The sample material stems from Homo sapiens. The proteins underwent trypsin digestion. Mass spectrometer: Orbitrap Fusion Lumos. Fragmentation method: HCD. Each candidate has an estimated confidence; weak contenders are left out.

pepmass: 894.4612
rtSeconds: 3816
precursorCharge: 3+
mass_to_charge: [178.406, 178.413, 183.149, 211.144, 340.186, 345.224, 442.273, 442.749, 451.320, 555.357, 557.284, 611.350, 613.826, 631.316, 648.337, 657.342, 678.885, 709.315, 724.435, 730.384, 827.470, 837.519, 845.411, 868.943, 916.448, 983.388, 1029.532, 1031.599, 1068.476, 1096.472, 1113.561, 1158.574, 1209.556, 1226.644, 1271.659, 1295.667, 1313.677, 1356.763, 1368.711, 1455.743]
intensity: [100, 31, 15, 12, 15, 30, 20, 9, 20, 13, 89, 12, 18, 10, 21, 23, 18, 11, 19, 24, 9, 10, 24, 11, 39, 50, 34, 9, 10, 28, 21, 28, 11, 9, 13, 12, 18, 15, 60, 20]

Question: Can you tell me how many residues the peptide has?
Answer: Residue count: 24.

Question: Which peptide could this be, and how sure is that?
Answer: [TMTpro]-HLGSQGGGDLSPLELADVNGDGLR
Certainty: 90%

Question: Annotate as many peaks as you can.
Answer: {"internal PL-CO": 183.15, "internal PL": 211.14, "internal PLE": 340.19, "y3": 345.22, "b1": 442.27, "b6 2+": 442.75, "b2": 555.36, "b9 2+": 557.28, "b10 2+": 613.83, "y6": 631.32, "b11-H2O 2+": 648.34, "b11 2+": 657.34, "y7": 730.38, "b5": 827.47, "y8": 845.41, "y9": 916.45, "y10": 1029.53, "b9": 1113.56, "y11": 1158.57, "b10": 1226.64, "y12": 1271.66, "b11-H2O": 1295.67, "b11": 1313.68, "y13": 1368.71, "y14": 1455.74}
Further peaks fit a co-eluting peptide: [TMTpro]-C[Carbamidomethyl]EDC[Carbamidomethyl]GGLLSEGDNQGC[Carbamidomethyl]YPLDGHILC[Carbamidomethyl]K[TMTpro], 4+, precursor 894.67. Ions: y1 451.32, y2 611.35, b3 709.32, y3 724.44, y4 837.52, b6 983.39, y6 1031.60, b7 1096.47, b8 1209.56, y9 1356.76